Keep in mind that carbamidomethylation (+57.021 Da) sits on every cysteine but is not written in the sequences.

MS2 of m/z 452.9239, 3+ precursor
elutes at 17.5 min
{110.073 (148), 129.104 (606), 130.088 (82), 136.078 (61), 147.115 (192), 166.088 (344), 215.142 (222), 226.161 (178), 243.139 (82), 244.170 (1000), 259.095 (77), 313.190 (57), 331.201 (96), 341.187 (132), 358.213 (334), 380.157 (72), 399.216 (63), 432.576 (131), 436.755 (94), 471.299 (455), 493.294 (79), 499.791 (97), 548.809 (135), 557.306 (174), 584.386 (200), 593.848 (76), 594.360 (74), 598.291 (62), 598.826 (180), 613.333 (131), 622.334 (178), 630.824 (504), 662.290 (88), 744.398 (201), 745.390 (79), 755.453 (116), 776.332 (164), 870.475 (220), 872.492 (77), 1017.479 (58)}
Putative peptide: IEELKGQEVSPK
Estimated confidence: near certain, 99%
Monoisotopic mass: 1355.7296 Da | Mass error: +14.9 ppm | Share of listed intensity explained: 47% | Bonds covered: 8 of 11 | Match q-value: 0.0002 | Organism: Homo sapiens | Stretches of unproven order: G6-V9
Peak assignments:
{110.073 (148) = ?, 129.104 (606) = y1-H2O, 130.088 (82) = y1-NH3, 136.078 (61) = ?, 147.115 (192) = y1, 166.088 (344) = ?, 215.142 (222) = a2, 226.161 (178) = ?, 243.139 (82) = b2, 244.170 (1000) = y2, 259.095 (77) = ?, 313.190 (57) = y3-H2O, 331.201 (96) = y3, 341.187 (132) = ?, 358.213 (334) = ?, 380.157 (72) = ?, 399.216 (63) = ?, 432.576 (131) = ?, 436.755 (94) = y8 2+, 471.299 (455) = ?, 493.294 (79) = y9 2+, 499.791 (97) = ?, 548.809 (135) = y10-H2O 2+, 557.306 (174) = b10 2+, 584.386 (200) = ?, 593.848 (76) = ?, 594.360 (74) = ?, 598.291 (62) = ?, 598.826 (180) = ?, 613.333 (131) = y11-H2O 2+, 622.334 (178) = y11 2+, 630.824 (504) = ?, 662.290 (88) = ?, 744.398 (201) = y7, 745.390 (79) = ?, 755.453 (116) = ?, 776.332 (164) = ?, 870.475 (220) = ?, 872.492 (77) = y8, 1017.479 (58) = ?}

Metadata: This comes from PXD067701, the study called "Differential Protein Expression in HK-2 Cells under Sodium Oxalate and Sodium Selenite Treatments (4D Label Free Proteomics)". Sample species: Homo sapiens. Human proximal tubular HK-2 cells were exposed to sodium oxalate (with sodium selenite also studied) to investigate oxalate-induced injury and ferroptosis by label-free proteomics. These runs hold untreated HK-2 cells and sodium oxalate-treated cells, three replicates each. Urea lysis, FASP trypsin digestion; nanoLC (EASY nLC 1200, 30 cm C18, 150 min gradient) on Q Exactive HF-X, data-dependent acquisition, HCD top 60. Experimental condition: strain: HK-2; material: cells; treatment: sodium oxalate. Protein cleavage by trypsin. The peptide ions were fragmented by HCD.